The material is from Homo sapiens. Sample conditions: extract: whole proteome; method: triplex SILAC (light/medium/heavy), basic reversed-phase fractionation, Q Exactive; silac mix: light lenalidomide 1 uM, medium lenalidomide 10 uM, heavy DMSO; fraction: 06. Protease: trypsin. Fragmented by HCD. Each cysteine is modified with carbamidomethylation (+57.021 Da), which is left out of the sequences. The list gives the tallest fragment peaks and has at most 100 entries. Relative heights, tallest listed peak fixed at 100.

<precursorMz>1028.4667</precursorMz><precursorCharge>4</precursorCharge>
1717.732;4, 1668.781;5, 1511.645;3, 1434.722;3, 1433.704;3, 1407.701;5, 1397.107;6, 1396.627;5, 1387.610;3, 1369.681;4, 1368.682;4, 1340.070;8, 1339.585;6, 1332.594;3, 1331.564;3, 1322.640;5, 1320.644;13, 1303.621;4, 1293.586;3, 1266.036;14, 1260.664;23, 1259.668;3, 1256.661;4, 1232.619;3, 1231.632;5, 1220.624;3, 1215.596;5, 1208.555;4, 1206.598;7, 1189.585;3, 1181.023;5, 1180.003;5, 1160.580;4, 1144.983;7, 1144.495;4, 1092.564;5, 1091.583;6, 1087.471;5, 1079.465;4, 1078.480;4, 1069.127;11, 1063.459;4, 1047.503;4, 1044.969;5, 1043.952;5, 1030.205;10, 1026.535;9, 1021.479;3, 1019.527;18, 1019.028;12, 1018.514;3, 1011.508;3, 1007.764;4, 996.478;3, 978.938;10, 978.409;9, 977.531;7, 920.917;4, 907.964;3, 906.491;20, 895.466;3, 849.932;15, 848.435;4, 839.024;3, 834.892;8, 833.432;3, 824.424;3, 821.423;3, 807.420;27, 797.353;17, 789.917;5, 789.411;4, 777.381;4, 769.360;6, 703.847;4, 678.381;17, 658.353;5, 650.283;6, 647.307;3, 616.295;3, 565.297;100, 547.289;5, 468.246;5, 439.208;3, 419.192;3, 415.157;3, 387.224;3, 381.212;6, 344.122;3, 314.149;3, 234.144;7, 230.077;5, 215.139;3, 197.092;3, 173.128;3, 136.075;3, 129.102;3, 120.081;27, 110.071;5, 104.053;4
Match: VSSRVEKDYNDLFDGDDMSNAGDFLNDNAVEIPSFSK
Assignment confidence: very strong
Also possible: none found
Mods: none | Formula: C176H264N46O66S | Calculated mass: 4109.8436 Da | Error: -1.4 ppm | Matched intensity: 55% | Protein match: WD repeat and HMG-box DNA-binding protein 1 (WDHD1, O75717) | Observed mass: 4109.838 Da
Assignments: 104.053 (Imm-M), 120.081 (Imm-F), 129.102 (y1-H2O), 136.075 (Imm-Y), 230.077 (internal ND), 234.144 (y2), 344.122 (internal NDN), 381.212 (y3), 415.157 (internal NDNA), 419.192 (internal PSFS), 468.246 (y4), 547.289 (y5-H2O), 565.297 (y5), 647.307 (b11++), 658.353 (b6), 678.381 (y6), 703.847 (b12++), 777.381 (b13++), 789.411 (y7-H2O), 807.420 (y7), 834.892 (b14++), 906.491 (y8), 920.917 (b16++), 977.531 (y9), 1043.952 (b18++), 1047.503 (b9-NH3), 1069.127 (b29+++), 1078.480 (b19-H2O++), 1087.471 (b19++), 1091.583 (y10), 1144.495 (b20++), 1160.580 (b10-H2O), 1180.003 (b21++), 1189.585 (y11-NH3), 1206.598 (y11), 1266.036 (b23++), 1293.586 (b11), 1303.621 (y12-NH3), 1320.644 (y12), 1339.585 (b24++), 1387.610 (b25-NH3++), 1433.704 (y13), 1668.781 (b14)